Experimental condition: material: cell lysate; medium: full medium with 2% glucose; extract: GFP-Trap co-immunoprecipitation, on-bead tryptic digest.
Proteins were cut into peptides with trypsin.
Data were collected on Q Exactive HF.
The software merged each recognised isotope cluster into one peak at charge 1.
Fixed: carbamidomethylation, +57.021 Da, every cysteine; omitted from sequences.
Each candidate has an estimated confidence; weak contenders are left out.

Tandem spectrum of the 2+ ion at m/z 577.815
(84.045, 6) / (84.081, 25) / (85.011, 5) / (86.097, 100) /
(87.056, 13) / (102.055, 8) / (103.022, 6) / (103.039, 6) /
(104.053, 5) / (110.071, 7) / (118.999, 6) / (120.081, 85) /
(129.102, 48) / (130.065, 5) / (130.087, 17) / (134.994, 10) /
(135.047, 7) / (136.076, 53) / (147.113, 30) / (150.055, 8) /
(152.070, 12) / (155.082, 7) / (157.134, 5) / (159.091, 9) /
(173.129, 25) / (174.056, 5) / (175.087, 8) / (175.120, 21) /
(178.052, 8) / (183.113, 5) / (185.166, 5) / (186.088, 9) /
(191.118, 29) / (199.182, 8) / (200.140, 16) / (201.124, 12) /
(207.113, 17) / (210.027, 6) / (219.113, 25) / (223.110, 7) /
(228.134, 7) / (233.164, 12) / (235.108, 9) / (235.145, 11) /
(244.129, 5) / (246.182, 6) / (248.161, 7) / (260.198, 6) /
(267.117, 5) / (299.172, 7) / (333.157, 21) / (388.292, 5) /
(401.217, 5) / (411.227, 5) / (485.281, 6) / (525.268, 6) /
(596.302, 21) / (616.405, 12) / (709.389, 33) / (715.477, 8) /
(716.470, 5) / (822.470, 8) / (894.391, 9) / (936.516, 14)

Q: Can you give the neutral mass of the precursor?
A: A neutral mass of 1153.615 Da follows from (m/z − 1.00728) × 2.

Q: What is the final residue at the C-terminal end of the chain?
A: K (lysine).

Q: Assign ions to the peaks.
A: 147.113 = y1; 248.161 = y2; 411.227 = y3; 525.268 = y4; 596.302 = y5; 709.389 = y6; 822.470 = y7; 936.516 = y8; 219.113 = b2; 333.157 = b3; 129.102 = y1-18; 130.087 = y1-17; 191.118 = a2; 186.088 = int(AN); 200.140 = int(NI-28); 228.134 = int(NI); 299.172 = int(ANI); 84.081 = Imm-K-17; 86.097 = Imm-L/I; 87.056 = Imm-N; 120.081 = Imm-F; 136.076 = Imm-Y

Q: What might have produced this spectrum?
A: FANILANYTK (confidence 99%)

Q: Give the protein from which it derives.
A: Nucleoporin NIC96 (NIC96, P34077, Saccharomyces cerevisiae), residues 534 to 543.

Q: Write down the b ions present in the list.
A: b2 and b3.